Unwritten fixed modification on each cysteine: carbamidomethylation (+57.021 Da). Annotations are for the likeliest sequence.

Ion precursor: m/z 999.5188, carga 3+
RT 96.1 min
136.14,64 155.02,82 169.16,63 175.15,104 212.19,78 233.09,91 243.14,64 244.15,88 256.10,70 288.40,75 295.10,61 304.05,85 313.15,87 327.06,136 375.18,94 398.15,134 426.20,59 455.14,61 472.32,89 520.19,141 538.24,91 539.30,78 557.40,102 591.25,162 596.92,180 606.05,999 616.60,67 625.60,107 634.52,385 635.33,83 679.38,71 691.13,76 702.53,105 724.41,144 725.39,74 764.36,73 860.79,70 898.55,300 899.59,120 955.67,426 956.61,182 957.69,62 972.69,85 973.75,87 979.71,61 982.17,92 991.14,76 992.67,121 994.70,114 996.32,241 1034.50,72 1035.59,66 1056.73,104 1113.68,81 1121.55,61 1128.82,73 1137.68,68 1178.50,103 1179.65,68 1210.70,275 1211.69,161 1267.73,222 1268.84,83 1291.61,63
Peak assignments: 136.14 -> Y immonium, 175.15 -> y1, 233.09 -> b2, 304.05 -> b3, 375.18 -> b4, 472.32 -> y4, 520.19 -> b5-H2O, 538.24 -> b5, 557.40 -> y11++, 591.25 -> b6-H2O, 606.05 -> y12++, 634.52 -> y13++, 691.13 -> y14++, 702.53 -> y6, 724.41 -> b7, 725.39 -> b7 isotope, 898.55 -> y8, 899.59 -> y8 isotope, 955.67 -> y9, 956.61 -> y9 isotope, 982.17 -> y20++, 1034.50 -> b10, 1056.73 -> y10, 1113.68 -> y11, 1121.55 -> b11, 1178.50 -> b12, 1179.65 -> b12 isotope, 1210.70 -> y12, 1211.69 -> y12 isotope, 1267.73 -> y13, 1268.84 -> y13 isotope
Proposed peptide: TMAAYADPNVSGPVIELGPGTGPVTEALIR - almost certain
Molecular formula: C132H214N34O43S; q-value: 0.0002; Measured neutral mass: 2995.535 Da

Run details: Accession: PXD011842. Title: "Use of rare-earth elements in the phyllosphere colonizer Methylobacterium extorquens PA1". Sample from Methylorubrum extorquens PA1. Sample details: strain: PA1; material: bacterial cells. Digest: trypsin. Fragmentation: HCD; instrument: Orbitrap Fusion. Fragments were measured at unit resolution, so match them within 0.5 m/z.